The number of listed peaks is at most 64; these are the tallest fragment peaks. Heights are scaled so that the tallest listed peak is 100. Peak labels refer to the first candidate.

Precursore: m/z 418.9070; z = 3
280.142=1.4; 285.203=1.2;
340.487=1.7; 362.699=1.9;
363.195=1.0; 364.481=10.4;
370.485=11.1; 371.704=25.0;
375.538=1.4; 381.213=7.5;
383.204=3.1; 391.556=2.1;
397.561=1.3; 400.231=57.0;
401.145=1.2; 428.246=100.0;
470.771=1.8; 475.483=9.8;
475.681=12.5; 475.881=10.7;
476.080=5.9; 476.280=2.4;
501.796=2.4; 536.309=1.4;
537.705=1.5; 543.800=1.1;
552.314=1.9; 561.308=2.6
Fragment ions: [(285.203, "b2"), (383.204, "b3-17"), (400.231, "b3"), (428.246, "y6(2+)"), (552.314, "y4")]
Rank 1: KRDFRTYRL
Match probability: 90%
Close rivals: nothing close
Modified residues: none
Formula: C56H91N19O14
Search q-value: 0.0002
Protein: Serine/threonine-protein kinase PLK1 (PLK1, P53350)
Position in protein: 556-564
Protein's organism: Homo sapiens
Neutral mass: 1253.699 Da
Order not shown by the fragments: K1-R2, F4-R5, T6-L9

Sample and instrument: The specimen is from Homo sapiens. HLA class I immunoaffinity purification with pan-HLA antibody W6/32 from CD34-enriched progenitor cells; peptides separated on 25 cm PepMap nano-LC column, 90 min gradient, Orbitrap Fusion Lumos, data-dependent top-speed CID, m/z 400–650. Sample conditions: material: CD34-enriched hematopoietic progenitor cells from mobilized blood; clinical group: benign (no hematological malignancy); extract: HLA class I peptides (W6/32 immunoaffinity); method: nano-LC-MS/MS, Orbitrap Fusion Lumos, CID, positive. The analysis was done without digesting the sample with a protease. The fragments were produced by CID.